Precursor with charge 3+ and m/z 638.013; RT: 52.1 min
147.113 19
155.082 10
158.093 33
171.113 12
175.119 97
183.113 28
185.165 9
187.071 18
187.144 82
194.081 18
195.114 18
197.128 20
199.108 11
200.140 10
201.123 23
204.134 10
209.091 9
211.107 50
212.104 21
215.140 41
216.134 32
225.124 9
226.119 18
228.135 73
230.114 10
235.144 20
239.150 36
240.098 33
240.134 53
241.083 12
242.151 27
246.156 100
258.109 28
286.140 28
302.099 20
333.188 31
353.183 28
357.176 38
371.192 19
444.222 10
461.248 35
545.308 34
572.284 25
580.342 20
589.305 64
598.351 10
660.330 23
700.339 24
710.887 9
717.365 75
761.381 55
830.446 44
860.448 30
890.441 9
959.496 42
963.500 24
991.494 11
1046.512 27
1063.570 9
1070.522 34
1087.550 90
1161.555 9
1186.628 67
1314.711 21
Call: VQELQKVQELQQQSAR
Conf.: 99%
Bond coverage: 13 of 15
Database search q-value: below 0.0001
Protein's organism: Equus caballus
Neutral mass: 1911.017 Da
Residues the ladder does not order: V1-Q2, L4-Q5
Matched peaks: 175.119 (y1+), 246.156 (y2+), 333.188 (y3+), 461.248 (y4+), 589.305 (y5+), 717.365 (y6+), 830.446 (y7+), 959.496 (y8+), 1087.550 (y9+), 1186.628 (y10+), 1314.711 (y11+), 228.135 (b2+), 357.176 (b3+), 158.093 (y1-NH3+), 444.222 (y4-NH3+), 572.284 (y5-NH3+), 700.339 (y6-NH3+), 1070.522 (y9-NH3+), 211.107 (b2-NH3+), 860.448 (b15-H2O++), 200.140 (a2+), 230.114 (int QE-CO), 240.098 (int QE-H2O), 242.151 (int LQ), 258.109 (int QE), 353.183 (int QEL-H2O), 371.192 (int QEL)

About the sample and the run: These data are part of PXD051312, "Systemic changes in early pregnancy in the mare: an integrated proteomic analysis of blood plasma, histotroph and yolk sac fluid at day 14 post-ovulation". In terms of species, the sample is from Equus caballus. Digestion of the proteins employed trypsin. Precursor fragmentation: HCD.